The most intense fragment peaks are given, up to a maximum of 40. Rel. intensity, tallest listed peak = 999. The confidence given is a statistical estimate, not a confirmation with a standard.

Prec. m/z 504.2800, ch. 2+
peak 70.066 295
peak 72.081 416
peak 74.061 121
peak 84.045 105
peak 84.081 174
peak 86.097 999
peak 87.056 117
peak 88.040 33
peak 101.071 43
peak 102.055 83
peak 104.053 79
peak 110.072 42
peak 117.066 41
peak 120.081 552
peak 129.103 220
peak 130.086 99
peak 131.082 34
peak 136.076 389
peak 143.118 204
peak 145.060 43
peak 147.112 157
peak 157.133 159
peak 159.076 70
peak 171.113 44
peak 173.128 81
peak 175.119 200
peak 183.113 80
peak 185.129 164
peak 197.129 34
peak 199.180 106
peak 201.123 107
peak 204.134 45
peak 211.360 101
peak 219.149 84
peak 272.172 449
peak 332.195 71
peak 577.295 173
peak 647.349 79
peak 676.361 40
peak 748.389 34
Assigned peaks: [(147.112, "y1 +K"), (204.134, "y2 +G"), (577.295, "y7"), (185.129, "b2 +LA"), (332.195, "b3 +F"), (676.361, "b7"), (129.103, "y1-H2O"), (130.086, "y1-NH3"), (157.133, "a2"), (117.066, "internal GS-CO"), (131.082, "internal TG-CO"), (145.060, "internal GS"), (159.076, "internal TG"), (72.081, "Imm-V"), (74.061, "Imm-T"), (84.081, "Imm-K-NH3"), (86.097, "Imm-L/I"), (120.081, "Imm-F")]
Proposed peptide: LAFVGSTGAGK
Reliability: weak, 50%
Other contenders: IAFVGSTGAGK [weak, 50%]

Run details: Proteins were cut into peptides with trypsin. Mass spectrometer: Q Exactive HF.